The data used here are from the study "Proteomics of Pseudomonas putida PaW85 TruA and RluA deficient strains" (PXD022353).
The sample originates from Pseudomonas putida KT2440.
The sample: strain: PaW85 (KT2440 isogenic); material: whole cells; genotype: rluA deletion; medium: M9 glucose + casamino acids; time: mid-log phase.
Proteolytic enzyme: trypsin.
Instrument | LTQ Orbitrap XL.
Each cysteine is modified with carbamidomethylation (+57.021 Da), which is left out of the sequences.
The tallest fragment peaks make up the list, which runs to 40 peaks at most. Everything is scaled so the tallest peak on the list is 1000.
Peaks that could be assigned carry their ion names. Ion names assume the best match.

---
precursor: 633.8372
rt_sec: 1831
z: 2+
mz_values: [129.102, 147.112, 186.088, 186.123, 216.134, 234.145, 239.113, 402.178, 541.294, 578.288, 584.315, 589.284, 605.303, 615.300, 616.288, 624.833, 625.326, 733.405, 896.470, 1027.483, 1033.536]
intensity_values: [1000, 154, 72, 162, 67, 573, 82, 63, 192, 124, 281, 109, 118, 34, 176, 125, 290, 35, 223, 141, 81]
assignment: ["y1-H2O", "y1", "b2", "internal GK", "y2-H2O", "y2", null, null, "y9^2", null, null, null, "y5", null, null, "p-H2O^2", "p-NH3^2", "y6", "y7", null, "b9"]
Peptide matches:
#1 ANGKYKEIESK (prob. 0.99)
Elemental formula: C55H91N15O19; Calculated monoisotopic mass: 1265.6616 Da; Matched intensity: 75%; Bonds covered: 6 of 10; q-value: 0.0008; From protein: Lysine / arginine / ornithine ABC transporter-periplasmic binding protein (argT, Q88EH7); Protein positions: 239-249; Protein's organism: Pseudomonas putida; Precursor neutral mass: 1265.660 Da; Order taken from the database: A1-N2, G3-K4, E7-E9